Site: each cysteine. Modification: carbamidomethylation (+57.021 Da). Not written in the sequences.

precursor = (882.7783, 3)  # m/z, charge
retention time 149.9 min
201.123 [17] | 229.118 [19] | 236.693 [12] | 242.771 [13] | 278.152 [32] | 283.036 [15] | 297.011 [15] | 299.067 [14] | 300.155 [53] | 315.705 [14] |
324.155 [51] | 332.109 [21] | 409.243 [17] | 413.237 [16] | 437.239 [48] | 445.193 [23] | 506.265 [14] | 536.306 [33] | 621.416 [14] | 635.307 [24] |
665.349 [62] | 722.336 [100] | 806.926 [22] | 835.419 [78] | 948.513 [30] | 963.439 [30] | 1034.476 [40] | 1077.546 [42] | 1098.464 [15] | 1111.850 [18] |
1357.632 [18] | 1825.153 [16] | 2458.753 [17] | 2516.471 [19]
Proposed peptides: {"ALDLYSDNAAPPELVEILSEDIMK": "confident, 99%"}
PTMs: none
Molecular formula: C117H188N26O41S
Calculated monoisotopic mass: 2645.3146 Da
Precursor mass error: -0.6 ppm
Share of listed intensity explained: 76%
Source protein: Protein disulfide-isomerase A6 (PDIA6, A0A671WDS1)
Location: 270-293
Organism: Sparus aurata
Peak annotations: 722.336 y6, 835.419 y7, 665.349 internal-PPELVE, 300.155 b3, 324.155 internal-PPE, 437.239 internal-PPEL, 1077.546 y9, 1034.476 b10, 536.306 internal-PPELV, 278.152 y2, 963.439 b9, 635.307 y5, 445.193 internal-LSED, 806.926 y14++, 332.109 internal-SED, 229.118 internal-LD, 1357.632 b13, 201.123 internal-LS, 413.237 b4, 506.265 y4

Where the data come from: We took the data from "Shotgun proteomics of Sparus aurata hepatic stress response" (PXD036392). Organism: Sparus aurata. Sample conditions: material: liver; trial: net handling; time: 45 days. The proteins had been digested by trypsin. Analysis was carried out on Q Exactive.